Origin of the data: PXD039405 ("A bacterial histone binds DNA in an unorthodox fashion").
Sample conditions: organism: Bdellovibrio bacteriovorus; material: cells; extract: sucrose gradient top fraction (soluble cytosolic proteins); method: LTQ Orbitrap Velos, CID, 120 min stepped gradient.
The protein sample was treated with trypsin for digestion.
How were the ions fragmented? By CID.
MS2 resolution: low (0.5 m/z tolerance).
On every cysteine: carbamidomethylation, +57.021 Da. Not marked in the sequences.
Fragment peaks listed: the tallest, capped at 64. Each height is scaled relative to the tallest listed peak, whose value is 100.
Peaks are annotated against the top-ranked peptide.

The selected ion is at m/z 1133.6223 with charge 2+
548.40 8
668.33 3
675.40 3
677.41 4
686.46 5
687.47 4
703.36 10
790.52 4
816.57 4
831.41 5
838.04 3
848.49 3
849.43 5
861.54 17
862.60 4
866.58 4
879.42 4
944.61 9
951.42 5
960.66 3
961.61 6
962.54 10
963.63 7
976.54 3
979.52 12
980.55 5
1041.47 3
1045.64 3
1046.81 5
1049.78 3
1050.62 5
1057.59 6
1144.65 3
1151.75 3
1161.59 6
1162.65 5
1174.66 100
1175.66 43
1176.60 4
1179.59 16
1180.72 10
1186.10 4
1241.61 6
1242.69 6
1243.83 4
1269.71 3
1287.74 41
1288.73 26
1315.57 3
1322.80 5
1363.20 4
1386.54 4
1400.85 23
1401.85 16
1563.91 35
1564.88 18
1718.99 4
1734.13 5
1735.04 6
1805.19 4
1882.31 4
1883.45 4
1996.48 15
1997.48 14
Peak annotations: 548.40 is y4; 677.41 is y5 +E; 790.52 is y6 +L; 861.54 is y7 +A; 1174.66 is y10 +SPE; 1287.74 is y11 +L; 1400.85 is y12 +I; 1563.91 is y13 +Y; 1734.13 is y15 +GI; 703.36 is b7; 866.58 is b8 +Y; 979.52 is b9 +I; 1179.59 is b11 +LS; 1718.99 is b16; 1269.71 is y11-H2O; 686.46 is b7-NH3; 848.49 is b8-H2O; 849.43 is b8-NH3; 961.61 is b9-H2O; 962.54 is b9-NH3; 1161.59 is b11-H2O; 675.40 is a7; 1151.75 is a11; 862.60 is y7 M+1; 963.63 is b9-NH3 M+1; 980.55 is b9 M+1; 1175.66 is y10 M+1; 1180.72 is b11 M+1; 1288.73 is y11 M+1; 1401.85 is y12 M+1; 1564.88 is y13 M+1; 1735.04 is y15 M+1
Top candidate: TFVNAGIYILSPEALEYIPR
Probability correct: 0.90
Formula: C107H164N24O30; Calculated mass: 2265.2045 Da; Explained intensity: 75%; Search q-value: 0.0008; From protein: Mannose-1-phosphate guanyltransferase (Bd1685, Q6MME9); Protein positions: 280-299; Residues the ladder does not order: T1-A5, G6-I7, P12-E13, Y17-R20